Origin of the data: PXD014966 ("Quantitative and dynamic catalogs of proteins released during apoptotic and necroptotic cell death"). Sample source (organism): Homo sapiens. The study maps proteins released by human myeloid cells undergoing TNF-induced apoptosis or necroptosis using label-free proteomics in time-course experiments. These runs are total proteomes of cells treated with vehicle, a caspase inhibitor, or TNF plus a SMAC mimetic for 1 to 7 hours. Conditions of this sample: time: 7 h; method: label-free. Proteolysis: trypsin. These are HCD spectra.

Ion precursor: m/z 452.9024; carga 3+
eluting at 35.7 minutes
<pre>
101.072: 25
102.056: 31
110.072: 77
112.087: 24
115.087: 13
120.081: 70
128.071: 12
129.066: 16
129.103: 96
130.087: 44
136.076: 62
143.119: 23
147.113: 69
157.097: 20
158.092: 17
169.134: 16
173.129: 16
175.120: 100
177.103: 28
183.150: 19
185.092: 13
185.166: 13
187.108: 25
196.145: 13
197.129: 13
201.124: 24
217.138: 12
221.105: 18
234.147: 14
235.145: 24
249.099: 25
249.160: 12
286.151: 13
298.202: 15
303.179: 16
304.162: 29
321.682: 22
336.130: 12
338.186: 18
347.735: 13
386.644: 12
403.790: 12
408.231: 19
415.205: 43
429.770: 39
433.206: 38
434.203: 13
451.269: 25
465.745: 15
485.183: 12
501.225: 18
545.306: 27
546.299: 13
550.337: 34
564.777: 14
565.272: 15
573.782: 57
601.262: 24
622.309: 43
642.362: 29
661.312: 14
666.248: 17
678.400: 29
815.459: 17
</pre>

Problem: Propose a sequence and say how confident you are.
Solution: IPSEDHQVLYR
P(correct): 99%

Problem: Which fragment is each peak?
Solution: 175.12 (y1); 110.07 (immonium H); 136.08 (immonium Y); 573.78 (y9^2); 622.31 (y10^2); 550.34 (y4); 102.06 (immonium E); 678.40 (y5); 451.27 (y3); 101.07 (immonium Q); 112.09 (immonium R-17); 183.15 (a2); 408.23 (y6^2); 338.19 (y2); 815.46 (y6); 158.09 (y1-17); 465.75 (y7^2); 565.27 (y9-17^2); 564.78 (y9-18^2)

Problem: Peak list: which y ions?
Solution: y1, y2, y3, y4, y5, y6, y7, y9 and y10.

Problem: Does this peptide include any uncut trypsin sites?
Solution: Missed cleavages: none.

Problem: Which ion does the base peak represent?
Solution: mz=175.120; ion=y1; description=the last residue (R), charge 1+